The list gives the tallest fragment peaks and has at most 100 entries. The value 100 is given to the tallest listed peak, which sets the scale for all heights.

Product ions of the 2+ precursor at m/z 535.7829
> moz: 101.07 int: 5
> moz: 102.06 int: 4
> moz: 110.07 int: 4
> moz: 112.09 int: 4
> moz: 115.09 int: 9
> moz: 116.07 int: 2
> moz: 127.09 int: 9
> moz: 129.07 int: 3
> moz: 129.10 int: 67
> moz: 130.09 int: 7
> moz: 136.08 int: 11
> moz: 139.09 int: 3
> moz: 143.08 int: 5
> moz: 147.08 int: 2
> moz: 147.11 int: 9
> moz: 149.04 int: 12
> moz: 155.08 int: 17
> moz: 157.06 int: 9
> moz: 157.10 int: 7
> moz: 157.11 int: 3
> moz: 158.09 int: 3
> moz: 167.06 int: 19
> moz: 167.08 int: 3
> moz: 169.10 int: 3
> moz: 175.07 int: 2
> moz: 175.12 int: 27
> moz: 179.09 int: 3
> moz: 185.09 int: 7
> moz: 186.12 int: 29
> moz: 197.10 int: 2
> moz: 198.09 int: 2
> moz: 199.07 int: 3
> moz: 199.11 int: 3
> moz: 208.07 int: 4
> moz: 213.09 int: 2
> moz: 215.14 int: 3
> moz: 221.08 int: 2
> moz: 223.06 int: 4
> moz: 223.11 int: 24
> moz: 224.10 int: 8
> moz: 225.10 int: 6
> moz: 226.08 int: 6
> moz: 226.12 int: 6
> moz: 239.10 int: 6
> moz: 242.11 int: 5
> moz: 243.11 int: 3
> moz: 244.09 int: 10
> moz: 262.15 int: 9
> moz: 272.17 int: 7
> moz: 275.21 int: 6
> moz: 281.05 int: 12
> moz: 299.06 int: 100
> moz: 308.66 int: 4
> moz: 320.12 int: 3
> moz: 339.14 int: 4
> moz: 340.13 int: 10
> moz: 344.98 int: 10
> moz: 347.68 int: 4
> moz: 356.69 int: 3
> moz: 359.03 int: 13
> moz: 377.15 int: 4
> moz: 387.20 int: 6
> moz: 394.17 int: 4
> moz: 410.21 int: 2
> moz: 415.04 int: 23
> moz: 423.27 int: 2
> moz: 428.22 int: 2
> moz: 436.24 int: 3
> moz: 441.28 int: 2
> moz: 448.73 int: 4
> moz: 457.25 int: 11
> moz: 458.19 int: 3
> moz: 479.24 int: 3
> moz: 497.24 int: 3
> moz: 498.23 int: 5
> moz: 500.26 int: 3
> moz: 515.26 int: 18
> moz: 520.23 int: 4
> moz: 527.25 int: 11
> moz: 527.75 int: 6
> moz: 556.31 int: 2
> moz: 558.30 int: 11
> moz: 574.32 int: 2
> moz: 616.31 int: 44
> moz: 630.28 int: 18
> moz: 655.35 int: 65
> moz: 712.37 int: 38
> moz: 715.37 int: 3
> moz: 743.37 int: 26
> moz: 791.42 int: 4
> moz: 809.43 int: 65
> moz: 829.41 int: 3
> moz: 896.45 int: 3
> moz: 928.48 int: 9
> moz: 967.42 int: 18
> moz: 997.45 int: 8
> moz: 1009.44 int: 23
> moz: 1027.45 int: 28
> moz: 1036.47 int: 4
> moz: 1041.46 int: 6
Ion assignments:
m/z 175.12: y1
m/z 743.37: y6
m/z 515.26: y4
m/z 630.28: y5
m/z 115.09: a2
m/z 928.48: y8
m/z 387.20: y3
m/z 498.23: y4-NH3
m/z 143.08: b2
m/z 101.07: immonium Q
m/z 112.09: immonium R-NH3
m/z 448.73: b9²⁺
m/z 436.24: y7²⁺
m/z 157.11: y1-H2O
m/z 497.24: y4-H2O
m/z 158.09: y1-NH3
m/z 500.26: y9²⁺
m/z 896.45: b9
m/z 423.27: b5-H2O
m/z 556.31: b6
m/z 441.28: b5
Match: AAGKLDQPDR 0.90
Modifications: none
Theoretical neutral mass: 1069.5516 Da
Matched intensity: 15%
Precursor neutral mass: 1069.551 Da

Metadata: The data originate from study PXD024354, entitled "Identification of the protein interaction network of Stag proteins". Species: Homo sapiens. Conditions of this sample: strain: HCT116 RAD21-mAID-mClover OsTIR1; material: chromatin-bound protein immunoprecipitate. Digestion was done with trypsin. Measured on Q Exactive. Note that fragments of known charge are reported as if singly charged.